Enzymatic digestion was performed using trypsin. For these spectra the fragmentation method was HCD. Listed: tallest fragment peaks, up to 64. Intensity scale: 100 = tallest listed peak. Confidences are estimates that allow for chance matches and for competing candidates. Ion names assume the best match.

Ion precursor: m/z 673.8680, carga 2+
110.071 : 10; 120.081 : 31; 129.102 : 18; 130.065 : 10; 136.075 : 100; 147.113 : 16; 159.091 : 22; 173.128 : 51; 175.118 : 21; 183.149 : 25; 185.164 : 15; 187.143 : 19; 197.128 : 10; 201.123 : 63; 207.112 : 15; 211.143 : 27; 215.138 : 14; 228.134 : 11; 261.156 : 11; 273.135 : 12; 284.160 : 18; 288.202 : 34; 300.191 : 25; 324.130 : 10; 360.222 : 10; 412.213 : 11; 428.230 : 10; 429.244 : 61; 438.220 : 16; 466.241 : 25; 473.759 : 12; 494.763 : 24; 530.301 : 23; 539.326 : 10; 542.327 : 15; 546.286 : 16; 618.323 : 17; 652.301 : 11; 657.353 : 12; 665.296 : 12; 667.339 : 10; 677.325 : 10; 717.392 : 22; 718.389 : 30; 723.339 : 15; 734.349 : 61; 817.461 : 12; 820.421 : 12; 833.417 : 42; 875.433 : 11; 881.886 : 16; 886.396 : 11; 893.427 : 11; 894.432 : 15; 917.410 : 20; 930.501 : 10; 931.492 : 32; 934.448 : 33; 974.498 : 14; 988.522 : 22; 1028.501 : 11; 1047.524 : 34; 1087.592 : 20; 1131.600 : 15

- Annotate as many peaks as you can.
  147.113: y1 +K
261.156: y2 +N
429.244: y4 +PA
542.327: y5 +L
657.353: y6 +D
820.421: y7 +Y
934.448: y8 +N
201.123: b2 +SL
300.191: b3 +V
129.102: y1-H2O
412.213: y4-NH3
173.128: a2
136.075: Y immonium

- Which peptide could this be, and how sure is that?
  SLVINYDLPANK - 99%

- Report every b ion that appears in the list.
  b2 and b3.